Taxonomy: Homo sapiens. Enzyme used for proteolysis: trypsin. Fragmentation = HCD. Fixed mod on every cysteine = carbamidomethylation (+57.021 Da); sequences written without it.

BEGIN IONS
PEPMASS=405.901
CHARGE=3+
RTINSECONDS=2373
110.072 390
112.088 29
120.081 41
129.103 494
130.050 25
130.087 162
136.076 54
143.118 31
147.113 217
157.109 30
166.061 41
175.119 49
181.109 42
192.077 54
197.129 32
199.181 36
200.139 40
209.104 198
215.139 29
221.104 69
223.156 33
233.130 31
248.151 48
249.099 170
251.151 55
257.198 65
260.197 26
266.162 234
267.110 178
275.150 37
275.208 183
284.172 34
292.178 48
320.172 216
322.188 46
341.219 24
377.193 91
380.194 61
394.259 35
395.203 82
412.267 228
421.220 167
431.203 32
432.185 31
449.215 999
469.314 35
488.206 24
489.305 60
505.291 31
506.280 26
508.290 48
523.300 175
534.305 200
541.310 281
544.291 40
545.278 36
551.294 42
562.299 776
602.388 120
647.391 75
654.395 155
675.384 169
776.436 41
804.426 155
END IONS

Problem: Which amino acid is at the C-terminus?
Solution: That is lysine (K).

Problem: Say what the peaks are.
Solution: {"147.11": "y1 +K", "275.21": "y2 +K", "412.27": "y3 +H", "541.31": "y4 +E", "654.40": "y5 +L", "320.17": "b2 +RY", "449.22": "b3 +E", "562.30": "b4 +L", "675.38": "b5 +L", "804.43": "b6 +E", "129.10": "y1-H2O", "130.09": "y1-NH3", "257.20": "y2-H2O", "394.26": "y3-H2O", "523.30": "y4-H2O", "431.20": "b3-H2O", "432.19": "b3-NH3", "544.29": "b4-H2O", "545.28": "b4-NH3", "292.18": "a2", "421.22": "a3", "534.31": "a4", "647.39": "a5", "776.44": "a6", "249.10": "internal EH-H2O", "266.16": "internal HK", "267.11": "internal EH", "377.19": "internal EHK-H2O", "380.19": "internal LEH", "395.20": "internal EHK", "508.29": "internal LEHK", "110.07": "immonium H", "112.09": "immonium R-NH3", "136.08": "immonium Y"}

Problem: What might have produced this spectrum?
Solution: RYELLEHKK (very high)
Probable second peptide in the scan: AHLGTALK, charge 2, m/z 405.75; its peaks: b2 209.10, y2 260.20, b3 322.19, y5 489.31, b6 551.29, y6 602.39